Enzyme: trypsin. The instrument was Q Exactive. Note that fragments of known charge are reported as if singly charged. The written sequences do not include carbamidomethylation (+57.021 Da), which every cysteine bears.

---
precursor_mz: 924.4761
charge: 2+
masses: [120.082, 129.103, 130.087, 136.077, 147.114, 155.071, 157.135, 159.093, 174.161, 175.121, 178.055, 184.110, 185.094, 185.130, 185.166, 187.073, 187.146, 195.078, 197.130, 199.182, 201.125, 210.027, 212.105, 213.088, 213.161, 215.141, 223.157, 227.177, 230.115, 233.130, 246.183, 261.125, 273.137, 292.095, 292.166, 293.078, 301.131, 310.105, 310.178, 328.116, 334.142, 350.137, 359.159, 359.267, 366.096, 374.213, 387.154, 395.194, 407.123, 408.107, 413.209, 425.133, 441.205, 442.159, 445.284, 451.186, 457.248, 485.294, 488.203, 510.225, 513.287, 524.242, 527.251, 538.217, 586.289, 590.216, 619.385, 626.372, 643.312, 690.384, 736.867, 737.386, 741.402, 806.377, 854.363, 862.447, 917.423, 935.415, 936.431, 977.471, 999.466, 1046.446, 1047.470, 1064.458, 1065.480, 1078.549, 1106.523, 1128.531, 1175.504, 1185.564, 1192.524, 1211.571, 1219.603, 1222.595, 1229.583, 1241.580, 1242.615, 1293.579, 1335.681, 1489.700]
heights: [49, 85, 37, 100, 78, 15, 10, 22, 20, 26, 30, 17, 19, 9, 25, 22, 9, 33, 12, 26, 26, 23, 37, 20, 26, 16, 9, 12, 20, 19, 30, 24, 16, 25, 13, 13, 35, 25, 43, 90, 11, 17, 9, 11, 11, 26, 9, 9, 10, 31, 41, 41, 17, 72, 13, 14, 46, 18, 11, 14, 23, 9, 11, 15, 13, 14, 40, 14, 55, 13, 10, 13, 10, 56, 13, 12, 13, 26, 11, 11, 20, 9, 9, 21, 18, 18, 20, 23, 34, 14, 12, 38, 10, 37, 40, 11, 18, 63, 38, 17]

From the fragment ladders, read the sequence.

The precursor m/z of 924.4761 at charge 2+ translates to a neutral mass of 1846.938 Da.

y ladder (C-terminus first), start = water + proton (19.018):
y1 147.114: +128.096 = K
y2 246.183: +99.069 = V
y3 359.267: +113.084 = L/I
y5 619.385: +260.118 = possibly L/I + M(+15.99), or P + Y
y? 1222.595: +603.210 = a gap of unknown composition
y? 1335.681: +113.086 = L/I
Delta mass, final y ion to intact peptide (MH+): 512.26 = a gap of unknown composition

The b series goes from the N-terminus, and its starting value is a proton (1.007):
b2 213.161: +212.154 = possibly L/I + V
b4 513.287: +300.126 = possibly H + Y, or N + W
b5 626.372: +113.085 = L/I
b6 741.402: +115.030 = D
b? 1128.531: +387.129 = a gap of unknown composition
b? 1229.583: +101.052 = T
b? 1489.700: +260.117 = possibly L/I + M(+15.99), or P + Y
Delta (MH+ - H2O - last b): 340.23 = a gap of unknown composition

Result: (212.154 Da)(300.126 Da)LD(387.129 Da)T(260.117 Da)LVK, incomplete where a mass is shown. L stands for leucine or isoleucine, which have the same mass.

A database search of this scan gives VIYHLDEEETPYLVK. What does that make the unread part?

Gap 212.154 -> VI (212.152)
Gap 300.126 -> YH (300.122)
Gap 387.129 -> EEE (387.128)
Gap 260.117 -> PY (260.116)
Its calculated mass is 1846.935 Da, and the precursor gives 1846.938.

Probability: 99%
Fragment matches:
  136.077 Imm-Y
  129.103 y1-H2O
  147.114 y1
  619.385 y5
  1229.583 b10
  1211.571 b10-H2O
  1335.681 y11
  130.087 y1-NH3
  1222.595 y10
  246.183 y2
  374.213 internal PYL
  213.161 b2
  185.166 a2
  1128.531 b9
  513.287 b4
  485.294 a4
  1489.700 b12
  626.372 b5
  359.267 y3
  741.402 b6
  736.867 y12++